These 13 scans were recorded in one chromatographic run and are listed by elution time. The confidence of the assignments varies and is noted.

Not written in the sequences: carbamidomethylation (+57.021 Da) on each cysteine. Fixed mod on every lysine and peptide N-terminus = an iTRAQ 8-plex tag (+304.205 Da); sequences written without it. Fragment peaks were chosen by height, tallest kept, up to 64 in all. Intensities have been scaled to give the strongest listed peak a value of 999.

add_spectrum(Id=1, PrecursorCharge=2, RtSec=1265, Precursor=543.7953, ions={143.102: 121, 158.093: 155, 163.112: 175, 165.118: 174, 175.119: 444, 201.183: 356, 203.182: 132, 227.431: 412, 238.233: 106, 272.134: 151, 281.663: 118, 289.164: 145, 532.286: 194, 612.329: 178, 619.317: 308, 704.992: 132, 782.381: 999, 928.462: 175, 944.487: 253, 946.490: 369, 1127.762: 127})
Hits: not identified

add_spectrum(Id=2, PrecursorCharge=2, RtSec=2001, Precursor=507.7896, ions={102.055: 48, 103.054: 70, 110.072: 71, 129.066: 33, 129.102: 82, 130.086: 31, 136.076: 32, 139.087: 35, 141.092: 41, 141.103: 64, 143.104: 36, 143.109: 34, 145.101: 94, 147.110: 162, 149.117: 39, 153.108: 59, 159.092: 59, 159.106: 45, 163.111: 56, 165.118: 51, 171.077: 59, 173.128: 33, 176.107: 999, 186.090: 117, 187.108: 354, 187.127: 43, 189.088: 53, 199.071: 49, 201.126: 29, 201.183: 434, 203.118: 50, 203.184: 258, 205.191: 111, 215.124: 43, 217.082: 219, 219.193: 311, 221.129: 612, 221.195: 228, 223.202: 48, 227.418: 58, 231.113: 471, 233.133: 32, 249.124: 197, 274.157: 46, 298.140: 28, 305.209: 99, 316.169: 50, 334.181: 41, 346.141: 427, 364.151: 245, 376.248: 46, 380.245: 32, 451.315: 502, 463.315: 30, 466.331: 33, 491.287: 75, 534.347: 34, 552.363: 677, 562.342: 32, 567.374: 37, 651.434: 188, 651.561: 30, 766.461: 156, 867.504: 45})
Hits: none found

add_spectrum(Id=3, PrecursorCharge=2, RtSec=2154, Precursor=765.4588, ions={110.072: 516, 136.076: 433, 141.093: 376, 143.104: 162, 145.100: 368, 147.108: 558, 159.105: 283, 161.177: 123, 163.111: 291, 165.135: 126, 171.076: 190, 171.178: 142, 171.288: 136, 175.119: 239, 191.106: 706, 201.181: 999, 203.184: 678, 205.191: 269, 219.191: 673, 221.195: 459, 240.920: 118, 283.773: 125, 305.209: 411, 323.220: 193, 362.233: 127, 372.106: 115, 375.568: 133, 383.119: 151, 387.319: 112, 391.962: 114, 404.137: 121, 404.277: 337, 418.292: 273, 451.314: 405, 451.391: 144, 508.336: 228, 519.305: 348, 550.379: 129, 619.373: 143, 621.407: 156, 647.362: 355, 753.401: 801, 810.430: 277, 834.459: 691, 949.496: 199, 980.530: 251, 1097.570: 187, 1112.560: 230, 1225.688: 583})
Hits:
* VDGAYVAVK - 80%
Assigned peaks: 136.076 is imm(Y); 305.209 is whole tag; 451.314 is y1; 647.362 is b4; 519.305 is b2; 404.277 is b1; 810.430 is b5; 980.530 is b7; 550.379 is y2

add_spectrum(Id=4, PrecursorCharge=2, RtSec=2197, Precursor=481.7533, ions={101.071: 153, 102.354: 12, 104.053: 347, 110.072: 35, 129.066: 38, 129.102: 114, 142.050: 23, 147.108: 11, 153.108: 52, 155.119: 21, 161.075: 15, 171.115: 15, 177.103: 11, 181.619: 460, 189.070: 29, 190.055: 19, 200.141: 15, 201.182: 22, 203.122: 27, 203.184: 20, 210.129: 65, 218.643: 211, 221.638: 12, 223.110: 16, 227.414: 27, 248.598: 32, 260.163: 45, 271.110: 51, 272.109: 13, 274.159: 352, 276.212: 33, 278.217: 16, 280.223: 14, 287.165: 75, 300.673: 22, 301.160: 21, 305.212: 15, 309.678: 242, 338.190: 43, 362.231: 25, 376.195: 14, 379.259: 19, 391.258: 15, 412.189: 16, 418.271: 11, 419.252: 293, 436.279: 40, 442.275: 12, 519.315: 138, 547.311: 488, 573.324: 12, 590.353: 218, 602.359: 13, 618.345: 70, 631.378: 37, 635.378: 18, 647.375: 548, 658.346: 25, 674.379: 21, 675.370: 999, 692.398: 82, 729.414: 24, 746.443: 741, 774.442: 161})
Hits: not identified

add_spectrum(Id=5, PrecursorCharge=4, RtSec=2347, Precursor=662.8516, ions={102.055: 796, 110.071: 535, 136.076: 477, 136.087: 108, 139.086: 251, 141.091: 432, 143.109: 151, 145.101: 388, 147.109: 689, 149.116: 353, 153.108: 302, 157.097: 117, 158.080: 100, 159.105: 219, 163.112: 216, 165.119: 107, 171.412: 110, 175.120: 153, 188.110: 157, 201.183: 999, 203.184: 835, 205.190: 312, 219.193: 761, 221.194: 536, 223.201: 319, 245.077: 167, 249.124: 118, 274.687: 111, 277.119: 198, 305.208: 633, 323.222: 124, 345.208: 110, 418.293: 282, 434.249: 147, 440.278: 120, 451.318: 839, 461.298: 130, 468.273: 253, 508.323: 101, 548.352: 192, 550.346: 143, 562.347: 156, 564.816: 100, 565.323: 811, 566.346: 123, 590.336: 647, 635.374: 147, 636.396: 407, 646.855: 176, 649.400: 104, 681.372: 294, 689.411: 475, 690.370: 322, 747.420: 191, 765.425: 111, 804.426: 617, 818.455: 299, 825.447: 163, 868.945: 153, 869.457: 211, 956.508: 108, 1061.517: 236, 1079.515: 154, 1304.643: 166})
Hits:
* YGGKDYSLDEFEANK - 95%
Assigned peaks: 451.318 is y1; 565.323 is b5^2; 102.055 is imm(E); 804.426 is b9^2; 136.076 is imm(Y); 636.396 is y3; 690.370 is b7^2; 681.372 is b7-18^2; 468.273 is b1; 747.420 is y4-18; 646.855 is b6^2; 868.945 is b10^2; 440.278 is a1

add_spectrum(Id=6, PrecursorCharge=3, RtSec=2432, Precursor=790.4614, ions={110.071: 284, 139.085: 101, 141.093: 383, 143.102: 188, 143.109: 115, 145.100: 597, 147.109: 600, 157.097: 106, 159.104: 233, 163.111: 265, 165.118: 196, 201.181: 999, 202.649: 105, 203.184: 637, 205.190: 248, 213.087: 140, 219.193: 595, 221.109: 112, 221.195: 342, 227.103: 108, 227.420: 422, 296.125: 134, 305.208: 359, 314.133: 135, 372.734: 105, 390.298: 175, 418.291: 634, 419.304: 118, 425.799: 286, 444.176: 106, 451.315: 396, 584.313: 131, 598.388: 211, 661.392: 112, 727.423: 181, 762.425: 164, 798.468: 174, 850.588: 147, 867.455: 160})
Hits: no peptide assigned

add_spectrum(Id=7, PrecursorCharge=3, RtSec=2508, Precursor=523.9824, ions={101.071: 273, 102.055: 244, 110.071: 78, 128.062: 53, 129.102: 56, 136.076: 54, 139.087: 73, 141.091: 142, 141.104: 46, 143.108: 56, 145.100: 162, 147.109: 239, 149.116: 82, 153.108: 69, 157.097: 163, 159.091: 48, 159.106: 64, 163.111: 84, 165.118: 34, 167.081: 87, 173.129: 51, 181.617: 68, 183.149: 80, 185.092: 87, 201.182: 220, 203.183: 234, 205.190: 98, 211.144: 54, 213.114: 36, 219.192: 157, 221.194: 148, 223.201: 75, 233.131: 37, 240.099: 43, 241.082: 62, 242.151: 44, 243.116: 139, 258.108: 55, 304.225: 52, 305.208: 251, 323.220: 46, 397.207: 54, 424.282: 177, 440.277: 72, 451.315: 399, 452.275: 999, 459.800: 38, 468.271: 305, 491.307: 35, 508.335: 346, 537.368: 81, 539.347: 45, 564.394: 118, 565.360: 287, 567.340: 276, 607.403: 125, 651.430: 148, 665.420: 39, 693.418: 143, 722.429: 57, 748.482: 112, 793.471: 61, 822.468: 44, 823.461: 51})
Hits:
* FIQEPSLK - 95%
Assigned peaks: 452.275 is b1; 451.315 is y1; 565.360 is b2; 101.071 is imm(Q); 305.208 is whole tag; 102.055 is imm(E); 424.282 is a1; 651.430 is y3; 693.418 is b3; 564.394 is y2; 748.482 is y4; 537.368 is a2; 822.468 is b4; 665.420 is a3

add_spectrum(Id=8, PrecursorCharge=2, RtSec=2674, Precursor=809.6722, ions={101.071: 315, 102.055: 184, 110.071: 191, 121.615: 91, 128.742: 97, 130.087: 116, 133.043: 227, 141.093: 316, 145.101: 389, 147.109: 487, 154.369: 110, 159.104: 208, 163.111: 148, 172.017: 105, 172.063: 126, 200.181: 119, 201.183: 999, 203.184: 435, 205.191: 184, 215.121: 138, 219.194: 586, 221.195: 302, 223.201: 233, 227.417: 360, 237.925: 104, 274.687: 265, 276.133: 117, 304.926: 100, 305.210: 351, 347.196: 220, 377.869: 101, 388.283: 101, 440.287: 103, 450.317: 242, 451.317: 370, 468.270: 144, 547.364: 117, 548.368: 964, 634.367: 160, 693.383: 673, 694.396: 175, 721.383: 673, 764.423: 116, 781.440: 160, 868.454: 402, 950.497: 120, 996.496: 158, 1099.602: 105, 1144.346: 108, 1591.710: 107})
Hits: no reliable match

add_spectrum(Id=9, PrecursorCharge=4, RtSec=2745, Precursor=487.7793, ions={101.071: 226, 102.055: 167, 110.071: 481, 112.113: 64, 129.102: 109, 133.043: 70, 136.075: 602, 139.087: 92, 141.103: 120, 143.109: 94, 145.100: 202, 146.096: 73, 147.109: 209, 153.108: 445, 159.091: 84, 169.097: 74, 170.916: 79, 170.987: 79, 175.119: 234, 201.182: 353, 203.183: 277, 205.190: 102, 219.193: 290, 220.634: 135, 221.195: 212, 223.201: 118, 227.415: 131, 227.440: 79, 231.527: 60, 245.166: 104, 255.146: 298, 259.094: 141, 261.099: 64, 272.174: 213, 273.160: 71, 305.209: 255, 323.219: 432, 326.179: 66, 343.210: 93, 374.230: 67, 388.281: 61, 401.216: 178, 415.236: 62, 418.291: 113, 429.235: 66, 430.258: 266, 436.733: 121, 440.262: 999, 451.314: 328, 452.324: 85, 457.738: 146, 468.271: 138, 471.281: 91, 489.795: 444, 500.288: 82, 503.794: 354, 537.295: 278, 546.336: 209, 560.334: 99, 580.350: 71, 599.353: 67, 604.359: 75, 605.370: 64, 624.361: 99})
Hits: no peptide assigned

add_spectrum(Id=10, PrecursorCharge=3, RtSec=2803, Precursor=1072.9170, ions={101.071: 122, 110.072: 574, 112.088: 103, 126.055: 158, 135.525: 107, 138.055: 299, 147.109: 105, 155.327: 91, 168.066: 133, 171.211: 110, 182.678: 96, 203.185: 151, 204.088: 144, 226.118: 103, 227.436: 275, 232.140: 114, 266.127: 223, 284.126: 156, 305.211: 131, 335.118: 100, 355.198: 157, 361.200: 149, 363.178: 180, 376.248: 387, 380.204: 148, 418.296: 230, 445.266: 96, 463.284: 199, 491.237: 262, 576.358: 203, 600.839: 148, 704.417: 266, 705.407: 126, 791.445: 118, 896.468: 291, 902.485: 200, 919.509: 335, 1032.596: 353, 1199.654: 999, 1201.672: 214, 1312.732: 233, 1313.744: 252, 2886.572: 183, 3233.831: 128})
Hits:
* ASLQSQLPEGVPQHQLPPQYQQILGR - 90%
Assigned peaks: 1199.654 is y10; 110.072 is imm(H); 376.248 is b1; 1032.596 is b7; 919.509 is b6; 704.417 is b4; 491.237 is int. PQHQ; 1313.744 is y11+i; 1312.732 is y11; 576.358 is b3; 902.485 is b6-17; 463.284 is b2; 363.178 is int. PQH; 305.211 is whole tag; 101.071 is imm(Q); 791.445 is b5; 232.140 is y2; 226.118 is int. PQ; 112.088 is imm(R-17); 445.266 is b2-18

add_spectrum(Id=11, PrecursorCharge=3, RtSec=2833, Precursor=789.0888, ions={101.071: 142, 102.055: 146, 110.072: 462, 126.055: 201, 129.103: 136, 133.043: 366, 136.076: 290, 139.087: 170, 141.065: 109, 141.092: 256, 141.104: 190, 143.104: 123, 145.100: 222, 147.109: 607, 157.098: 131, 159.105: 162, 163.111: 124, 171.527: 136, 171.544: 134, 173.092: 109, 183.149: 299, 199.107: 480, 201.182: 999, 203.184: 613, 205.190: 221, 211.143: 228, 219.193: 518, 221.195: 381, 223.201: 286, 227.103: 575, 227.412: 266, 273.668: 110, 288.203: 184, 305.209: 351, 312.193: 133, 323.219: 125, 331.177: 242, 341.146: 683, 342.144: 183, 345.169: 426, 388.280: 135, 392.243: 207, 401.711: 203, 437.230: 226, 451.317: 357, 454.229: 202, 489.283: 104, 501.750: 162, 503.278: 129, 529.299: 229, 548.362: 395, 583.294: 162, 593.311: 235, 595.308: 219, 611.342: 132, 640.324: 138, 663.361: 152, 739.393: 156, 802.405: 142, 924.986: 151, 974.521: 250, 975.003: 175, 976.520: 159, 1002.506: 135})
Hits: unidentified

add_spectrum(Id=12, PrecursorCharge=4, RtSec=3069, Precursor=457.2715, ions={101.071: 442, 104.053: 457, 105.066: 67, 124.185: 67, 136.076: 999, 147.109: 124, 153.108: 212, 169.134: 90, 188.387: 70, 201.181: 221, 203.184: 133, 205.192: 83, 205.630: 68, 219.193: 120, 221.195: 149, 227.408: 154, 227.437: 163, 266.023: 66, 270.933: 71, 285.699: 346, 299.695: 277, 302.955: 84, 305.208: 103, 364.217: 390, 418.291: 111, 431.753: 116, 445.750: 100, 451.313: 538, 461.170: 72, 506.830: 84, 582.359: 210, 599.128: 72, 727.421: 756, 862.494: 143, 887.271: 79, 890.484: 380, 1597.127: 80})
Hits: no reliable match

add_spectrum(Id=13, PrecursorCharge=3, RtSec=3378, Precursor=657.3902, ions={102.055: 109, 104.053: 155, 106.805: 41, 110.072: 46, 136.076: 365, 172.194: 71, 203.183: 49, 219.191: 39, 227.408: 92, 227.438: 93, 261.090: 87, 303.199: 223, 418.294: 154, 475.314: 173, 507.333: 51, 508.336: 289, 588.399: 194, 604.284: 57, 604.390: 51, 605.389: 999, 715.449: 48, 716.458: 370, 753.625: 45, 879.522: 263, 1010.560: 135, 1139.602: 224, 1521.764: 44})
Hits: not identified

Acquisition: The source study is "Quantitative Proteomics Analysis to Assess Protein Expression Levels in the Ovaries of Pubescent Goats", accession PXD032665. Derived from Capra hircus. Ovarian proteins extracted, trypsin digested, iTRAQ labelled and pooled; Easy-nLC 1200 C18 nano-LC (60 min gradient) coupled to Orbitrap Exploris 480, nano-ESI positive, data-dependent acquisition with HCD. Sample details: strain: Anhui white goat; material: ovary; itraq mix: prepubertal and pubertal ovaries. The protease used was trypsin.